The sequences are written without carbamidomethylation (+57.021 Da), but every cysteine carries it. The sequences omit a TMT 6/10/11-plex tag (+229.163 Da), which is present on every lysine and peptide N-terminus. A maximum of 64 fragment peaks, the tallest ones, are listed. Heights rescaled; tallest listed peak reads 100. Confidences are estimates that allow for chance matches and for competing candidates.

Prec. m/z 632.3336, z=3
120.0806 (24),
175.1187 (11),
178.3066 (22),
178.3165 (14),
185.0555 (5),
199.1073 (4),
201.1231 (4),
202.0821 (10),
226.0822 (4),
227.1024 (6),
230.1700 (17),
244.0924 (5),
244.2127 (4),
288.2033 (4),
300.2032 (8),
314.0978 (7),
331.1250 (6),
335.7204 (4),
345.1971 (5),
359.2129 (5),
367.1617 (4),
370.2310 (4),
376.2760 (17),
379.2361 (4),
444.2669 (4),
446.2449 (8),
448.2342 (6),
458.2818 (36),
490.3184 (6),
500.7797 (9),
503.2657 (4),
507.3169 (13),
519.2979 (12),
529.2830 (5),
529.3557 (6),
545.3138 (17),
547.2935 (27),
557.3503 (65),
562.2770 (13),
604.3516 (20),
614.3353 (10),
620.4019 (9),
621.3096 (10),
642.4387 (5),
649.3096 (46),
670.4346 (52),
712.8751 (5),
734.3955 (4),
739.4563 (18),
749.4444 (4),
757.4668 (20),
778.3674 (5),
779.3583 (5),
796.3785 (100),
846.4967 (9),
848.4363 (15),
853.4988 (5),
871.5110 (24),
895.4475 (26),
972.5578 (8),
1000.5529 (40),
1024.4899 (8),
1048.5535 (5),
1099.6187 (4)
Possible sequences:
1. LDVISNEVFSNCLR, firm, 99%
Modified residues: only the fixed ones; Monoisotopic mass: 1893.9821 Da; Precursor error: -1.7 ppm; Matched intensity: 65%; Cleavages seen: 12 of 13; Observed mass: 1893.979 Da; Order not fixed by the main ion series: L1-D2
Marked peaks:
120.0806: imm(F)
175.1187: y(1)
201.1231: int IS
202.0821: int SN
226.0822: int NE-H2O
230.1700: cleaved tag
244.0924: int NE
288.2033: y(2)
331.1250: int SNE
448.2342: y(3)
458.2818: b(2)
529.3557: a(3)
557.3503: b(3)
562.2770: y(4)
642.4387: a(4)
649.3096: y(5)
670.4346: b(4)
739.4563: b(5)-H2O
757.4668: b(5)
778.3674: y(6)-H2O
779.3583: y(6)-NH3
796.3785: y(6)
853.4988: b(6)-H2O
871.5110: b(6)
895.4475: y(7)
972.5578: a(7)
1000.5529: b(7)
1024.4899: y(8)
1099.6187: b(8)
Apparently also in the isolation window: FEDLNLSPELMK, 3+, precursor 632.02. Ions: y(1) 376.2760, y(2) 507.3169, y(3) 620.4019, b(3) 621.3096, b(4) 734.3955, y(4) 749.4444, y(5) 846.4967, b(5) 848.4363, b(7) 1048.5535

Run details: The sample material stems from Arabidopsis thaliana. Recorded for this sample: strain: Col-4; material: seedlings; genotype: wild type; medium: half-strength Murashige and Skoog, 1% sucrose, agar; fraction: 5. Proteins were subjected to digestion with trypsin. Data were collected with HCD fragmentation on Orbitrap Fusion Lumos.